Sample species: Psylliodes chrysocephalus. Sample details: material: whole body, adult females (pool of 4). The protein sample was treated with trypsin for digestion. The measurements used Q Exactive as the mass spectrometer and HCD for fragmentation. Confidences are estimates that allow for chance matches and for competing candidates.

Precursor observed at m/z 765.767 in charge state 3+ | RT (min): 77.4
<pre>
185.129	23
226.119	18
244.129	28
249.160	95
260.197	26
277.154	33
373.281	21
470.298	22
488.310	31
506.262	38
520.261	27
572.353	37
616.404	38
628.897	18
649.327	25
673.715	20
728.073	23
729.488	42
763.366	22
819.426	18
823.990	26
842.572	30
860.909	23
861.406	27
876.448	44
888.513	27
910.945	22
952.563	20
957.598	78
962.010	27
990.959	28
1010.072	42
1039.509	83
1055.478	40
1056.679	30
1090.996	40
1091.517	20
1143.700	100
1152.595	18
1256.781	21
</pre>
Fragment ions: 260.20: y2 +LK, 373.28: y3 +I, 488.31: y4 +D, 616.40: y5 +K, 729.49: y6 +L, 842.57: y7 +L, 957.60: y8 +D, 1143.70: y10 +SV, 572.35: y10^2+, 1256.78: y11 +I, 628.90: y11^2+, 823.99: y15^2+, 888.51: y16^2+ +E, 952.56: y17^2+ +K, 1010.07: y18^2+ +D, 673.72: y18^3+, 728.07: y19^3+ +Y, 277.15: b2 +LY, 819.43: b7, 876.45: b8 +G, 1039.51: b9 +Y, 520.26: b9^2+, 1152.60: b10 +I, 962.01: b17^2+, 470.30: y4-H2O, 249.16: a2, 244.13: int(DK)
Top hit: LYDKEGLGYISVDLLKDILK (confidence 0.99)
Modified residues: none | Molecular formula: C107H175N23O32 | Theoretical neutral mass: 2294.2774 Da | Explained intensity: 74% | Backbone bonds with an ion: 16 of 19 | Order not shown by the fragments: G6-L7, S11-V12, L19-K20